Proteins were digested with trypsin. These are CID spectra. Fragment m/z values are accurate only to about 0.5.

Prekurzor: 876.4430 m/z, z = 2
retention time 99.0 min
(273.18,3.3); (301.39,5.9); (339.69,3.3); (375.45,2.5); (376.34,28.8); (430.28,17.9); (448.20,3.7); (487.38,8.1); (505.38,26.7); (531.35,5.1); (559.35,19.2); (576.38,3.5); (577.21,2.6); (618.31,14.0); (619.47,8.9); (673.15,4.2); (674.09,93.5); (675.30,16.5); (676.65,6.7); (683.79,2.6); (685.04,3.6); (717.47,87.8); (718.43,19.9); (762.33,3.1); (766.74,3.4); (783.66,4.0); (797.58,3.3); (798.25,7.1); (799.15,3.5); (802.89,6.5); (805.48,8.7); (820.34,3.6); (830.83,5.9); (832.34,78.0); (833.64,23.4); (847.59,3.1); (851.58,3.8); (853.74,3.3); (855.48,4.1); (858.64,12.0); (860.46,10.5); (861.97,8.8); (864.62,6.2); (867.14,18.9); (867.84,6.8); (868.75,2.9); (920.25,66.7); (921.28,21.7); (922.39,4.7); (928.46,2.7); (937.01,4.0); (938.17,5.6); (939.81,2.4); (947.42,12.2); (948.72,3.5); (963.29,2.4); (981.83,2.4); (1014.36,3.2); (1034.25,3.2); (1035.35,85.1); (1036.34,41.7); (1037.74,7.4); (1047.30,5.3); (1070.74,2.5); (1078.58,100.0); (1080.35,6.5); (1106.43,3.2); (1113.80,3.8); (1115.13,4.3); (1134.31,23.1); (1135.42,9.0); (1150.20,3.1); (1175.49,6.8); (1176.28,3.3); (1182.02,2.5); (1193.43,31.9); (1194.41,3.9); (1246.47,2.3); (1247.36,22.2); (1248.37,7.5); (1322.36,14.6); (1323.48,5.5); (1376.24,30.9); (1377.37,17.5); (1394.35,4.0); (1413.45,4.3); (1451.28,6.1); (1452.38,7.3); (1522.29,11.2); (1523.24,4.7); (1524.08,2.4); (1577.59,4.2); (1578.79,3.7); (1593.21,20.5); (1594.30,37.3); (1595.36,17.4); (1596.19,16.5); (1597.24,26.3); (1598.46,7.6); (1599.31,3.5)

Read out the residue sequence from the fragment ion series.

Taking the precursor at m/z 876.4430 with its charge of 2+, we get a neutral mass of 1750.871 Da.

y ladder (C-terminus first), start = water + proton (19.018):
y1 376.34: +357.32 = K(+229.16)
y2 505.38: +129.04 = E
y3 618.31: +112.93 = L/I
y4 717.47: +99.16 = V
y5 832.34: +114.87 = D
y6 947.42: +115.08 = D
y7 1078.58: +131.16 = M
y8 1193.43: +114.85 = D
y9 1322.36: +128.93 = E
From the last y ion up to MH+: 429.52 = a gap consistent with A + E, or L/I + S, or T + V, after taking off the terminal +229.16

b series, N-terminal end first, starting from the mass of a proton (1.007):
b2 430.28: +429.27 = a gap consistent with A + E, or L/I + S, or T + V, after taking off the terminal +229.16
b3 559.35: +129.07 = E
b4 674.09: +114.74 = D
b5 805.48: +131.39 = M
b6 920.25: +114.77 = D
b7 1035.35: +115.10 = D
b8 1134.31: +98.96 = V
b9 1247.36: +113.05 = L/I
b10 1376.24: +128.88 = E
Delta mass, final b ion to full peptide (MH+ minus water): 357.63 = K(+229.16)

Result: <429.27>EDMDDVLEK[+229.1629], incomplete where a mass is shown. Any L could be I.

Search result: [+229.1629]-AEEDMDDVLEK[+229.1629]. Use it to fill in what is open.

429.27 Da is [+229.1629]-AE, whose residues add up to 429.243.
Whole peptide: calculated 1750.870 Da, measured 1750.871.

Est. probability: 99%
Peaks accounted for:
376.34: y1+ +K[+229.1629]
505.38: y2+ +E
618.31: y3+ +L
717.47: y4+ +V
832.34: y5+ +D
947.42: y6+ +D
1078.58: y7+ +M
1193.43: y8+ +D
1322.36: y9+ +E
430.28: b2+ +[+229.1629]-AE
559.35: b3+ +E
674.09: b4+ +D
805.48: b5+ +M
920.25: b6+ +D
1035.35: b7+ +D
1134.31: b8+ +V
1247.36: b9+ +L
1376.24: b10+ +E
1175.49: y8-H2O+
273.18: a1+
1106.43: a8+
867.14: prec-H2O++
718.43: y4+ iso1
921.28: b6+ iso1
1036.34: b7+ iso1
1135.42: b8+ iso1
1194.41: y8+ iso1
1248.37: b9+ iso1
1323.48: y9+ iso1
1377.37: b10+ iso1